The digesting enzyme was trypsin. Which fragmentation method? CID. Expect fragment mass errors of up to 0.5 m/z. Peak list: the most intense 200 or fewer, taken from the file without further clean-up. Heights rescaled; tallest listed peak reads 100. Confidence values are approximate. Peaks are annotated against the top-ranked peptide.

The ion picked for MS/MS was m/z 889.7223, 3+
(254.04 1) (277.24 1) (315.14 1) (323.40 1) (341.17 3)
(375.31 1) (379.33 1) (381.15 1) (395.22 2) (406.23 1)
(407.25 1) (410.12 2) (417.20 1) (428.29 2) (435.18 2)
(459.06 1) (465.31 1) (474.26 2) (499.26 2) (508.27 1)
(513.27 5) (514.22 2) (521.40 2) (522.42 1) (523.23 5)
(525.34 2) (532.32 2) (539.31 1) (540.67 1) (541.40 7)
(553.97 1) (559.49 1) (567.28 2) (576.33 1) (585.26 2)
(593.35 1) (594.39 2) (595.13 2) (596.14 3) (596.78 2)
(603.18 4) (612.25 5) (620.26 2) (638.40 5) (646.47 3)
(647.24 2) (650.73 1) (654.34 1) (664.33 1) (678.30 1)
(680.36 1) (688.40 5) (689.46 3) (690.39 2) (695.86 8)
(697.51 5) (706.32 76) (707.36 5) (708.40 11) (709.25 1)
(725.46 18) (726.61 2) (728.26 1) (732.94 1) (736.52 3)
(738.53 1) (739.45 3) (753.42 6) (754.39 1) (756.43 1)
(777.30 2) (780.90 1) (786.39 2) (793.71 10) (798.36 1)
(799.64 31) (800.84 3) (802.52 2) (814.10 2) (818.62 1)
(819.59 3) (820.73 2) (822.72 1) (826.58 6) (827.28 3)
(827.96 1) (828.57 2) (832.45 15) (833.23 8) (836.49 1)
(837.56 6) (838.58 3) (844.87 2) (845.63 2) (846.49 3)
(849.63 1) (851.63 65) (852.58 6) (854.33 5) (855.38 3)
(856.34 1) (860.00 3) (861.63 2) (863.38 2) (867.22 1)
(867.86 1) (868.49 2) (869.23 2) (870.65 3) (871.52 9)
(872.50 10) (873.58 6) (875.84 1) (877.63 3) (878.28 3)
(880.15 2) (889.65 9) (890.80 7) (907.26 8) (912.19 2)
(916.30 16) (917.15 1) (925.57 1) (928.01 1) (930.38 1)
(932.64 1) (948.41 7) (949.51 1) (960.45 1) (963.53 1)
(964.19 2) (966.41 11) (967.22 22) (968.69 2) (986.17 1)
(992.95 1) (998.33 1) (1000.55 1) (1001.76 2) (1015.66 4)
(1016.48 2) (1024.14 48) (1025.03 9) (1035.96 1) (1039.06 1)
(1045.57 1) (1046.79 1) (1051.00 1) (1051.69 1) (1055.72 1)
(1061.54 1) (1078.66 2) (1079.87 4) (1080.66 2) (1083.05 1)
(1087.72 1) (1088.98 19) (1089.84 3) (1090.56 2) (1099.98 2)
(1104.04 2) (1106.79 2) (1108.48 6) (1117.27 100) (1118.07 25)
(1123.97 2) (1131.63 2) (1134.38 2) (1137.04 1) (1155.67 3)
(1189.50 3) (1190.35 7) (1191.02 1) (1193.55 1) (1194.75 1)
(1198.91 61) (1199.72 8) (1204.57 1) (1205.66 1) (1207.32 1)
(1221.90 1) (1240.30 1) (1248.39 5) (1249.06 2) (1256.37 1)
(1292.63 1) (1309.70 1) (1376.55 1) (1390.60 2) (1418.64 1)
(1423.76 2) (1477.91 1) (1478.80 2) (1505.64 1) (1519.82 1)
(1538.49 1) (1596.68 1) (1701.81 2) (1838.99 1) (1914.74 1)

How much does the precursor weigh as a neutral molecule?
2666.145 Da, the result of (m/z minus 1.00728) times 3.

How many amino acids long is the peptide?
Residue count: 25.

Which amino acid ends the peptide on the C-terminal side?
The residue is arginine (R).

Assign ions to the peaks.
395.22  y3 +YGR
638.40  y6 +AGD
1190.35  y11
646.47  y12^2 +T
1390.60  y13 +V
695.86  y13^2
851.63  y16^2 +PVD
916.30  y17^2 +E
1024.14  y19^2 +DT
1117.27  y21^2 +GE
1198.91  y22^2 +Y
799.64  y22^3
832.45  y23^3 +V
435.18  b4
837.56  b8
872.50  y8-H2O
603.18  b6-H2O
948.41  b9-H2O
708.40  a7
966.41  b9 or y18^2
838.58  b8 13C
873.58  y8-H2O 13C
949.51  b9-H2O 13C

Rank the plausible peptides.
1) ATVYGEDTEPVDVTGGWHDAGDYGR | high

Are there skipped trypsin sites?
None.